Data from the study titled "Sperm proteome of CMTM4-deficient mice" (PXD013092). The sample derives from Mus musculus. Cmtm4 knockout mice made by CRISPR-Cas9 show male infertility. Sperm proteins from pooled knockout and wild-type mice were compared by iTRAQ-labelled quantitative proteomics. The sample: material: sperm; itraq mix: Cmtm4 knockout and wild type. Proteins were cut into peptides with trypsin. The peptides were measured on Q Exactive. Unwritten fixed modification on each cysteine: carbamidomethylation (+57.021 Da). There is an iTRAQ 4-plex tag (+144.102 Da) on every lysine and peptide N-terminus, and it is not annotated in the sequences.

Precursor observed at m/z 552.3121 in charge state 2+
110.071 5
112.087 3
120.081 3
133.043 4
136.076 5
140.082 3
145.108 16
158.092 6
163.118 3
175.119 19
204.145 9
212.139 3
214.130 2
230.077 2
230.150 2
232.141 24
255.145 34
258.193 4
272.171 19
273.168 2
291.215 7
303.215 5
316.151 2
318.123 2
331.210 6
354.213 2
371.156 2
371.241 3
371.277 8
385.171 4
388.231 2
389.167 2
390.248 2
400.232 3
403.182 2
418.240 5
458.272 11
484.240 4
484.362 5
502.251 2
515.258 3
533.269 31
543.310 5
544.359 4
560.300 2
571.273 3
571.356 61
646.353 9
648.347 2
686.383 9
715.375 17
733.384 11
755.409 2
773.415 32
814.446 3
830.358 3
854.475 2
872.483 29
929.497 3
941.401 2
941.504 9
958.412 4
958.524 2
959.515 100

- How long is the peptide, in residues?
  9 residues.

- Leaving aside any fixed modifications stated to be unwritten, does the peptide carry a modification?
  The answer is no.

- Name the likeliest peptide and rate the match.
  SVSDLSVPR (confidence 0.99)

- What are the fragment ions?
  112.087 immonium R-NH3 | 145.108 cleaved tag | 158.092 y1-NH3 | 175.119 y1 | 204.145 a1 | 232.141 b1 | 255.145 y2-NH3 | 272.171 y2 | 303.215 a2 | 316.151 int SDL | 331.210 b2 | 354.213 y3-NH3 | 371.241 y3 | 390.248 a3 | 400.232 b3-H2O | 403.182 int SDLS | 418.240 b3 | 458.272 y4 | 515.258 b4-H2O | 533.269 b4 | 543.310 parent-H2O 2+ | 571.356 y5 | 646.353 b5 | 686.383 y6 | 715.375 b6-H2O | 733.384 b6 | 755.409 y7-H2O | 773.415 y7 | 814.446 b7-H2O | 854.475 y8-H2O | 872.483 y8 | 929.497 b8

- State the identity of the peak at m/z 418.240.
  The ion b3 accounts for m/z 418.240: the first 3 residues (SVS), charge 1+.

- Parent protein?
  Mitochondrial carnitine/acylcarnitine carrier protein (Slc25a20, Q9Z2Z6), residues 203 to 211.